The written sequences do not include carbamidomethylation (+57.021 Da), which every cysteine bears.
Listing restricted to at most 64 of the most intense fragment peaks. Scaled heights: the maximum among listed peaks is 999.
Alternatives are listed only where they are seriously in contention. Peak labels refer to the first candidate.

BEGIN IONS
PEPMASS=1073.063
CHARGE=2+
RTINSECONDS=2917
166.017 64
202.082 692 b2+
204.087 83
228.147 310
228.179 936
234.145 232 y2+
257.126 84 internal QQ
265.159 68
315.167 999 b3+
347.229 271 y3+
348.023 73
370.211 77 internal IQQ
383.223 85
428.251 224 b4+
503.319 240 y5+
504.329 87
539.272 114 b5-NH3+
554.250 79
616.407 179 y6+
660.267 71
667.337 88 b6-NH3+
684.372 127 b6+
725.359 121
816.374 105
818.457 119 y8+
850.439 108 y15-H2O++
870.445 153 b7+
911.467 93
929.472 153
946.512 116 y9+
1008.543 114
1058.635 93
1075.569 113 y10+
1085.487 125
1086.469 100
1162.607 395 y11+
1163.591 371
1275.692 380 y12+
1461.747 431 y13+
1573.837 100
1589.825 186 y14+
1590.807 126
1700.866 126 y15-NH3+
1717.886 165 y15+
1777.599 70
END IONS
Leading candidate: SNLIQQWLSEQSDLGVISK
Confidence: 99%
Other candidates: nothing close
Mods: none; Elemental formula: C94H153N25O32; Monoisotopic mass: 2144.1113 Da; Neutral mass: 2144.111 Da

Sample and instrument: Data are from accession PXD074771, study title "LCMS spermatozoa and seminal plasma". Taxon: Equus caballus. Ejaculates separated into seminal plasma and sperm pellet; proteins digested and analysed by Vanquish nanoLC with Orbitrap Exploris 240 in DDA mode; Sequest HT search against horse UniProt proteome, 1% FDR. The sample was digested using trypsin. Note that fragmentation was by HCD.